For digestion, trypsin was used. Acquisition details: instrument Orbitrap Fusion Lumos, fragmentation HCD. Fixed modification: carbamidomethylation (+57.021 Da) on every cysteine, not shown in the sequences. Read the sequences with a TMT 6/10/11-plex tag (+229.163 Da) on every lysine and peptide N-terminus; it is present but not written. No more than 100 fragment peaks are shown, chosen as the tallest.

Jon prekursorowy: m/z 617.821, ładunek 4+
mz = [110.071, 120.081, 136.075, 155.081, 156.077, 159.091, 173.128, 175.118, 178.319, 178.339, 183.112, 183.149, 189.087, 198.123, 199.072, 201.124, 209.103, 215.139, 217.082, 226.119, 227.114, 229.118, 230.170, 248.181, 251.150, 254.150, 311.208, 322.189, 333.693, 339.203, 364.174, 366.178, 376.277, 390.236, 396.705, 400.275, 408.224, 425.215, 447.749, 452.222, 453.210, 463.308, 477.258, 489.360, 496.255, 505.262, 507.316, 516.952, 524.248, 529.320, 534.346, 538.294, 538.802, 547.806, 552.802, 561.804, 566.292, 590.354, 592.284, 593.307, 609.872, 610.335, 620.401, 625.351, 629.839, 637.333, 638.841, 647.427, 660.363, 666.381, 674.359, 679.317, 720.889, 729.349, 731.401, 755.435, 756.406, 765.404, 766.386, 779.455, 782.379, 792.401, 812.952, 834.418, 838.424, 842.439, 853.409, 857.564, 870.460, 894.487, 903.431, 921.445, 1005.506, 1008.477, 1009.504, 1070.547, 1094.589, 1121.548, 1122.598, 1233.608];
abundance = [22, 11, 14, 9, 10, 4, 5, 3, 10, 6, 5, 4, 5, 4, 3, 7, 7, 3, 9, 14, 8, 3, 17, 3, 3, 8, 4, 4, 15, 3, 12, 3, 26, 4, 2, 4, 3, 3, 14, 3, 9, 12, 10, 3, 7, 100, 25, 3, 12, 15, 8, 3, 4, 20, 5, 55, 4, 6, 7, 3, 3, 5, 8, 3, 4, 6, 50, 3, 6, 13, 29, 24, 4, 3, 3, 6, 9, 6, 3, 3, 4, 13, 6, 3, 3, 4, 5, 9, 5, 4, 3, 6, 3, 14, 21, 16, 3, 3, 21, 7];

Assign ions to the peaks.
b7++ at 505.262; b8++ at 561.804; b10++ at 638.841; b11++ at 674.359; y6+ at 679.317; imm(H) at 110.071; b8+ at 1122.598; cleaved tag at 230.170; b3+ at 529.320; b4++ at 333.693; b6++ at 447.749; internal PGA at 226.119; y9+ at 1008.477; b4+ at 666.381; y7+ at 792.401; y3+ at 364.174; y4+ at 477.258; y1+ at 156.077; internal SE at 217.082; internal PG at 155.081; internal SDLH at 453.210; y2+ at 227.114; b7-H2O++ at 496.255; internal LS at 201.124; y2-H2O+ at 209.103; y5+ at 592.284; y8+ at 921.445; b9++ at 610.335; internal SE-CO at 189.087; internal LS-CO at 173.128; internal LS-H2O at 183.112; b8-H2O++ at 552.802; b5++ at 390.236; b6+ at 894.487; b10-H2O++ at 629.839; internal LHA at 322.189; b2+ at 400.275; internal VEH at 366.178; y8-H2O+ at 903.431; b5+ at 779.455; internal VE at 229.118; y8-H2O++ at 452.222; internal SE-H2O at 199.072; internal LPGA at 339.203; internal HL at 251.150; y7++ at 396.705

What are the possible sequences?
1. AVEHLDDLPGALSELSDLHAH [99%]

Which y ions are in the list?
y1, y2, y3, y4, y5, y6, y7, y8 and y9.

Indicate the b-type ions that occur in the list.
b2, b3, b4, b5, b6, b7, b8, b9, b10 and b11.